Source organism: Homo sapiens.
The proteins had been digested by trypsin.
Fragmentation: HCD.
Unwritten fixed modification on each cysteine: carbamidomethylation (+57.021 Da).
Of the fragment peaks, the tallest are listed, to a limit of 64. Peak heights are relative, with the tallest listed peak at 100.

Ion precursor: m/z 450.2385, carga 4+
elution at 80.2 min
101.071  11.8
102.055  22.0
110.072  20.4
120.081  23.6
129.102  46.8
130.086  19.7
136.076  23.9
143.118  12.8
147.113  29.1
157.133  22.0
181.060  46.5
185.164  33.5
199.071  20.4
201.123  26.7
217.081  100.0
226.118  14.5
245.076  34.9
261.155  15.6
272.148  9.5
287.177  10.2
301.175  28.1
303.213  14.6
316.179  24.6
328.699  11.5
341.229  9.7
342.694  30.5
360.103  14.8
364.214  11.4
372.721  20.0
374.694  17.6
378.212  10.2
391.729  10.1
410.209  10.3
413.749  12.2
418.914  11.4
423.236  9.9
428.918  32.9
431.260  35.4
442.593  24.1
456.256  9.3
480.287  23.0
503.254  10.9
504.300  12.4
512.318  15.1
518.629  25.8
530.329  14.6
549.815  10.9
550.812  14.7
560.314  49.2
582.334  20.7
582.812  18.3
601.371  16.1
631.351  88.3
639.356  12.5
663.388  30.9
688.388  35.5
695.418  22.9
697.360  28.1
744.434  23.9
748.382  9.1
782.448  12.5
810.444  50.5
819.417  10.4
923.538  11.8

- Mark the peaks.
  147.11 -> y1 +K; 303.21 -> y2 +R; 560.31 -> y4 +QE; 631.35 -> y5 +A; 316.18 -> y5^2; 744.43 -> y6 +L; 372.72 -> y6^2; 549.82 -> y10^2; 418.91 -> y11^3 +R; 663.39 -> y12^2 +A; 442.59 -> y12^3; 480.29 -> y13^3 +L; 518.63 -> y14^3 +D; 245.08 -> b2 +DE; 360.10 -> b3 +D; 129.10 -> y1-H2O; 130.09 -> y1-NH3; 272.15 -> y4-NH3^2; 217.08 -> a2; 341.23 -> int LAR; 456.26 -> int DLAR; 101.07 -> Q immonium; 102.06 -> E immonium

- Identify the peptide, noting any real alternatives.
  {"DEDLARPSGLLAQERK": 0.90}

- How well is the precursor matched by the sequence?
  The calculated m/z comes out at 450.2418, for an error of -7.3 ppm.

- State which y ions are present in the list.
  y1, y2, y4, y5, y6, y10, y11, y12, y13 and y14.